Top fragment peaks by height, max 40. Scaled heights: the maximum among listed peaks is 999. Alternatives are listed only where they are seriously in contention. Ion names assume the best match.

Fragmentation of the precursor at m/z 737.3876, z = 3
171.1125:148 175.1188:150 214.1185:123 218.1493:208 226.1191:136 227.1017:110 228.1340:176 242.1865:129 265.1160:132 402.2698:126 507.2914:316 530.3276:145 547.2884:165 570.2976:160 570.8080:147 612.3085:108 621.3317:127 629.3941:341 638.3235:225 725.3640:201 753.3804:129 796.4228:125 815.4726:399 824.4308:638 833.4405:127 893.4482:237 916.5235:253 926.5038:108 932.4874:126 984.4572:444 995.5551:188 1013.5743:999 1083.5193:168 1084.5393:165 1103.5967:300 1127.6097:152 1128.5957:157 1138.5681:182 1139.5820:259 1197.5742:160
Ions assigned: [(214.1185, "internal VN"), (218.1493, "y(2)"), (228.1340, "internal VQ"), (402.2698, "y(4)"), (507.2914, "y(9)^2+"), (530.3276, "y(5)"), (612.3085, "internal PTWVQ"), (629.3941, "y(6)"), (638.3235, "b(5)"), (725.3640, "b(6)"), (815.4726, "y(7)"), (824.4308, "b(7)"), (916.5235, "y(8)"), (984.4572, "b(8)"), (995.5551, "y(9)-H2O"), (1013.5743, "y(9)"), (1083.5193, "b(9)"), (1127.6097, "y(10)"), (1197.5742, "b(10)")]
Proposed peptide: KYQFASVC[Carbamidomethyl]VNPTWVQLAAK - near certain
PTMs: carbamidomethylation on C8
Elemental formula: C102H156N26O27S
Calculated monoisotopic mass: 2209.1354 Da
Explained intensity: 62%
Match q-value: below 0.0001
Protein: Deoxyribose-phosphate aldolase (deoC, A0ABM5M2S3)
Protein's organism: Bacillus atrophaeus
Precursor neutral mass: 2209.141 Da

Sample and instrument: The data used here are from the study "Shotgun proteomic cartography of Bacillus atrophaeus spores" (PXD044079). The sample under study is from Bacillus atrophaeus ATCC 9372. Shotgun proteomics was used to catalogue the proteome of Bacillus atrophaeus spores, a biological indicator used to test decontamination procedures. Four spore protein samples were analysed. Sample conditions: strain: ATCC 9372; material: spores; extract: SDS-PAGE single band, trypsin digest. Proteolytic enzyme: trypsin. The data come from Q Exactive HF.